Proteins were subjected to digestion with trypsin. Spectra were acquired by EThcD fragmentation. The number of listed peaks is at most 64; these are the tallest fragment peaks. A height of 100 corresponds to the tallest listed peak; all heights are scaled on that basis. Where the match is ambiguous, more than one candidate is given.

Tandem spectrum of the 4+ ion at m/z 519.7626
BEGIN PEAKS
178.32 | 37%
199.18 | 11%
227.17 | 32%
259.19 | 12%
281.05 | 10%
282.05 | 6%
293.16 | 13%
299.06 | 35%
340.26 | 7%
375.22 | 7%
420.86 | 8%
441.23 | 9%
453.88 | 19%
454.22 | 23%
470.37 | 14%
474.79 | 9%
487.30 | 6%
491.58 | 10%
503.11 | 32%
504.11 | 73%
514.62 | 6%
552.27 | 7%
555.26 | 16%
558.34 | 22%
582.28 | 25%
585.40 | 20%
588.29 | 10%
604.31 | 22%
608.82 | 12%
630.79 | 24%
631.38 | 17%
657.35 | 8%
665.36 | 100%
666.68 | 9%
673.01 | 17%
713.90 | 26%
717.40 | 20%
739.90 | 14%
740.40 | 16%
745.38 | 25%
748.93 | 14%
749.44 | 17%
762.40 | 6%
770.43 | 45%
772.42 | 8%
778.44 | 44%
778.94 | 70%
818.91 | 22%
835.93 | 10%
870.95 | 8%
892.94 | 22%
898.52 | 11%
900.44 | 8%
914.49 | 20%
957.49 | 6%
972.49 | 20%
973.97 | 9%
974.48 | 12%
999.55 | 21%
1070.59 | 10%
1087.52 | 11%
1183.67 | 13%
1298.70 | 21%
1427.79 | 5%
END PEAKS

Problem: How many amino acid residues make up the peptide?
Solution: Number of residues: 17.

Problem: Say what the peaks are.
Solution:
mz,ion
604.31,y4
717.40,y5
441.23,z3
588.29,z4
914.49,z7
892.94,z15^2
630.79,b11^2
420.86,b11^3
453.88,b12^3
491.58,b13^3
293.16,c2
555.26,c4
582.28,c10^2
745.38,c13^2
818.91,c14^2
900.44,c15^2
973.97,c16^2
454.22,b12^3 iso1
974.48,c16^2 iso1

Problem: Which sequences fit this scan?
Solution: M[Oxidation]KDFDPKNPGNVLFYFK
How sure: very strong, 99%

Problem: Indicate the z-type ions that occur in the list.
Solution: z3, z4, z7 and z15.

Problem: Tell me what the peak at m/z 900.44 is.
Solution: The ion observed at m/z 900.44 is c15^2. It represents the first 15 residues (MKDFDPKNPGNVLFY), charge 2+.